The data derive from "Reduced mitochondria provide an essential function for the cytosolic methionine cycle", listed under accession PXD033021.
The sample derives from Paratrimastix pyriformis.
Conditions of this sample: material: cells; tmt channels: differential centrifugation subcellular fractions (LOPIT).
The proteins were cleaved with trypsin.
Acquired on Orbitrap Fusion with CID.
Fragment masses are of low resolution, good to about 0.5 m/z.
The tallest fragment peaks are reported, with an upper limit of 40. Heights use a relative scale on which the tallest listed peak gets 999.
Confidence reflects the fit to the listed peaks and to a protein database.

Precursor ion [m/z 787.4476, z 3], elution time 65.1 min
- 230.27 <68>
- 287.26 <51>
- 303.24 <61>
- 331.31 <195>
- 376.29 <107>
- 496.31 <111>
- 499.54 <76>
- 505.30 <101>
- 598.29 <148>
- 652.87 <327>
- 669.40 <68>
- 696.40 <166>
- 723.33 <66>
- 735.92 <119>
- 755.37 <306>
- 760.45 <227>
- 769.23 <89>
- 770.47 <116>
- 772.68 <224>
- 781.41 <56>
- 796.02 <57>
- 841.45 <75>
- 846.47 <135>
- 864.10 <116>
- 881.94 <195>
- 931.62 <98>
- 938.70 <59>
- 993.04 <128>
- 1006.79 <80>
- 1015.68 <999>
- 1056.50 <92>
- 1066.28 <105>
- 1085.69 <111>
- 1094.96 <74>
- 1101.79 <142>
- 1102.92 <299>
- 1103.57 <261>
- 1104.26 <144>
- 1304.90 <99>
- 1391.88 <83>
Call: [TMT6plex]-TPAVATAGASPSQ[Deamidated]K[TMT6plex]EEK[TMT6plex]
Probability: 95%
Alternative assignments: none
Chemical formula: C94[13C]12H177N22[15N]3O34
Intensity explained: 69%
Bond coverage: 12 of 16
Observed mass: 2359.321 Da
Ions assigned:
303.24 a(1)
331.31 b(1)
376.29 y(1)
496.31 y(4)^2
499.54 b(3)
505.30 y(2)
598.29 b(4)
652.87 y(7)^2
669.40 b(5)
696.40 y(8)^2
760.45 y(10)^2
770.47 b(6)
781.41 precursor-H2O^3
796.02 y(11)^2
841.45 b(7)
846.47 y(12)^2
864.10 b(14)^2
881.94 y(13)^2
931.62 y(14)^2
993.04 b(16)^2
1006.79 y(16)-H2O^2
1015.68 y(16)^2
1056.50 b(10)
1103.57 y(5)-NH3
1304.90 y(7)
1391.88 y(8)